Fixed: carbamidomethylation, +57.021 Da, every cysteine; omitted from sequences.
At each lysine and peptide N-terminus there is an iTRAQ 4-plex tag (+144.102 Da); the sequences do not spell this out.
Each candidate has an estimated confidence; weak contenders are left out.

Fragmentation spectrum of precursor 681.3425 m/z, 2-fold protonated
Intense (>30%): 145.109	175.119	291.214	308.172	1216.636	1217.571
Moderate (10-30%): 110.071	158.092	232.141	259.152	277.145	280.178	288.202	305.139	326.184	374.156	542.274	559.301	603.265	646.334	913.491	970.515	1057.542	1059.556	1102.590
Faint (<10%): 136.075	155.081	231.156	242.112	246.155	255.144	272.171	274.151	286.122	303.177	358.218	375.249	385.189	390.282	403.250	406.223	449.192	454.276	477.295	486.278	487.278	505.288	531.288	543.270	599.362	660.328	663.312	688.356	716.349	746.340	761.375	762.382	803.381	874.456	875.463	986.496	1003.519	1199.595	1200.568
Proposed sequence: CSGPGLSPGMVR, 0.99
Elemental formula: C53[13C]3H96N17[15N]O17S2
Cleavages seen: 7 of 11
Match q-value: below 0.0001
From protein: Filamin-A (Flna, Q8BTM8)
Location: 1453-1464
Protein's organism: Mus musculus
Stretches of unproven order: P4-G5, P8-V11
Interpreted peaks: cleaved tag (145.109) | y1-17 (158.092) | y1 (175.119) | internal-SGP (242.112) | a1 (277.145) | internal-PGM (286.122) | b1 (305.139) | b2-18 (374.156) | internal-PGMV (385.189) | b3 (449.192) | y5-17 (542.274) | y5 (559.301) | b5 (603.265) | y6 (646.334) | a6 (688.356) | b6 (716.349) | b7 (803.381) | y9 (913.491) | y10 (970.515) | y11 (1057.542)

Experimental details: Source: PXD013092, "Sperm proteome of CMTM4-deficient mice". Biological source: Mus musculus. Sample details: material: sperm; itraq mix: Cmtm4 knockout and wild type. Proteolysis was carried out with trypsin. Data were collected on Q Exactive.